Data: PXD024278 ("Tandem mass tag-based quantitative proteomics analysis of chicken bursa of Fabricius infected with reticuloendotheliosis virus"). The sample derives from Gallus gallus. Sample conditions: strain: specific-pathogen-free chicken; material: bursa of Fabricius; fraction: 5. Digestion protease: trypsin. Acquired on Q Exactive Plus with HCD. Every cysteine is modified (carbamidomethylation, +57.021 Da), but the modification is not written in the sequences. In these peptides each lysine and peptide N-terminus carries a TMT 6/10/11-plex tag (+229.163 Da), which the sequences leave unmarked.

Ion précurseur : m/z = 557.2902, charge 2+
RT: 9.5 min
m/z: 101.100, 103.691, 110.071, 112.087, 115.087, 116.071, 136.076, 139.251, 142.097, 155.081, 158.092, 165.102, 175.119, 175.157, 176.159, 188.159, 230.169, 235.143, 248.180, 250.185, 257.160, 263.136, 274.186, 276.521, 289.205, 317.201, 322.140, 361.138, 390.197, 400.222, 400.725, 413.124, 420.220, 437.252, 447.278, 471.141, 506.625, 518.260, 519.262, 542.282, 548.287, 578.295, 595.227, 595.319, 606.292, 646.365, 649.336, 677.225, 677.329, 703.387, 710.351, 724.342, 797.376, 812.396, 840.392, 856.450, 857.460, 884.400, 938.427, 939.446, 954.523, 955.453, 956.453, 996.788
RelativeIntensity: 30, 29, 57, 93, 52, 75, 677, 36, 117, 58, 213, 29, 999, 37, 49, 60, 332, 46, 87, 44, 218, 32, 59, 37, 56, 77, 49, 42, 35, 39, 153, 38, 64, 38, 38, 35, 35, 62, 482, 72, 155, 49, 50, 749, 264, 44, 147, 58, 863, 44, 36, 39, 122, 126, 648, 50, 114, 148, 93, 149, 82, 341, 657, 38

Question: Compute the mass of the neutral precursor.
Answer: Mass (neutral) 1112.566 Da, computed as (m/z − 1.00728) × 2.

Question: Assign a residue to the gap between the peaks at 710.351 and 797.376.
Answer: It works out to 87.025, which fits serine (S) (residue mass 87.032).

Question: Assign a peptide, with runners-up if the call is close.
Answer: SSDSAYVR
Match confidence: near certain, 99%

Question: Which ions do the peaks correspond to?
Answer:
ion	m/z
imm(R-17)	112.087
imm(Y)	136.076
y1-17	158.092
y1	175.119
cleaved tag	230.169
YV-28 internal	235.143
y2-17	257.160
YV internal	263.136
y2	274.186
a1	289.205
b1	317.201
SAY internal	322.140
y3-17	420.220
y3	437.252
b3	519.262
precursor-18^2	548.287
y5-17	578.295
y5	595.319
b4	606.292
a5	649.336
b5	677.329
y6	710.351
y7	797.376
a6	812.396
b6	840.392

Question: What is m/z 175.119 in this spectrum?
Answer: That peak, m/z 175.119, is y1: the last residue (R), charge 1+.

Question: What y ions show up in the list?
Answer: y1, y2, y3, y5, y6 and y7.